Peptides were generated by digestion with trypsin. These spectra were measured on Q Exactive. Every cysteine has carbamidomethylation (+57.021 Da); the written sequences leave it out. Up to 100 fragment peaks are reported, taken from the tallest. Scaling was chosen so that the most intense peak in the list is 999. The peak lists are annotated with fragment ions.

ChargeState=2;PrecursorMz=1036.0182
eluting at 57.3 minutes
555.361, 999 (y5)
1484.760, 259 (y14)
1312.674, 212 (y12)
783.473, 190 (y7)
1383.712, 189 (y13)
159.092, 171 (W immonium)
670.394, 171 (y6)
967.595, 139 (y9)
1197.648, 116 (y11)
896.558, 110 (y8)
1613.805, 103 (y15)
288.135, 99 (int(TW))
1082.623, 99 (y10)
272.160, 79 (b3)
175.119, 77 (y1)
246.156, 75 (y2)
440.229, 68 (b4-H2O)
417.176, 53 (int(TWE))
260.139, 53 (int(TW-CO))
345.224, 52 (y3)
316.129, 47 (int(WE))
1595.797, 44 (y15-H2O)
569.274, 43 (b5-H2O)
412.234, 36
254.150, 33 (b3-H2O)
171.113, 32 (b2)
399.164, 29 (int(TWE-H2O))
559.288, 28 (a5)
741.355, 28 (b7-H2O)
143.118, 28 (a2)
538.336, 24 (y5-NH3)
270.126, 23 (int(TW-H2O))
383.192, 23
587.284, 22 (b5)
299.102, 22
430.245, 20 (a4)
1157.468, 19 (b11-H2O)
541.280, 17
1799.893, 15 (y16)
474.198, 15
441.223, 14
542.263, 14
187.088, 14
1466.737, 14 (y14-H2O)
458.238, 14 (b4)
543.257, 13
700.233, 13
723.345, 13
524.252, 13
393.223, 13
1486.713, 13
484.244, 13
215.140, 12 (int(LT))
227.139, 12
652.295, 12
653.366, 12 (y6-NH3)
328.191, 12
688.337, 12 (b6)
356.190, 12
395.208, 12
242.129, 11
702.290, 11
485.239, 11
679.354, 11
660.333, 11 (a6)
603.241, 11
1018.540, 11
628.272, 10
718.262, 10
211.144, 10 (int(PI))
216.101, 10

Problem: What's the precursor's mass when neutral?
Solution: 2070.022 Da, the result of (m/z minus 1.00728) times 2.

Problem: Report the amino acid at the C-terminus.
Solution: Arginine (R).

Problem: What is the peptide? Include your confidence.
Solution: GLTWETADDDAIIDPIVAR [high]

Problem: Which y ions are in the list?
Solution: y1, y2, y3, y5, y6, y7, y8, y9, y10, y11, y12, y13, y14, y15 and y16.

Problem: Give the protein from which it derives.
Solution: Dehydrogenase (FRAAL0440, Q0RTI3), residues 523 to 541.

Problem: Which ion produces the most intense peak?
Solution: The peak at m/z 555.361 belongs to y5, i.e. the last 5 residues (PIVAR), charge 1+.

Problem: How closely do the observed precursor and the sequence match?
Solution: theoretical_mz=1036.0208; error=-2.5 ppm.